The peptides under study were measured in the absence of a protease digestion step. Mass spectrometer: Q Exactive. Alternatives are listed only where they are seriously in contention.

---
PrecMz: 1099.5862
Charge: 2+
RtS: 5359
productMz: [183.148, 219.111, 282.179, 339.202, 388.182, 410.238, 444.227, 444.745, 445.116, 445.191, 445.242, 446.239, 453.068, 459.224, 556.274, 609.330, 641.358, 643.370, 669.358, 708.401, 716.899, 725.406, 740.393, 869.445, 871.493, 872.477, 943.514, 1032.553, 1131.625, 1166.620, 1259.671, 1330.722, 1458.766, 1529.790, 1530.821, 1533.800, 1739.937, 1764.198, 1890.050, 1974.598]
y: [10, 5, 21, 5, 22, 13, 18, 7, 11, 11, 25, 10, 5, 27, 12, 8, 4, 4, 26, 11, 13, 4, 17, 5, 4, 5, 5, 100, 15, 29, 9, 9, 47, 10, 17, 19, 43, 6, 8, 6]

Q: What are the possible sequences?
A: [Gln->pyro-Glu]-QYIAPLAGAAQVPRNPLFFAA (probable)

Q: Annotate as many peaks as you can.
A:
y9	1032.553
y10	1131.625
y11	1259.671
y12	1330.722
y14	1458.766
y15	1529.790
y17	1739.937
b3	388.182
b4	459.224
b5	556.274
b6	669.358
b7	740.393
b12	1166.620
b15	1533.800
b17++	872.477
a6	641.358
FA internal	219.111
IAP internal	282.179
PLAG internal	339.202
PLAGA internal	410.238
YIAP internal	445.242
PRNPLF internal	725.406

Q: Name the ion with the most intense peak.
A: Peak at m/z 1032.553, assigned y9: the last 9 residues (PRNPLFFAA), charge 1+.

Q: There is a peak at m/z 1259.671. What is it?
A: The peak at m/z 1259.671 is assigned to y11, which represents the last 11 residues (QVPRNPLFFAA), charge 1+.

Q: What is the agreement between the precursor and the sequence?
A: A theoretical m/z of 1099.5915 puts the error at -4.8 ppm.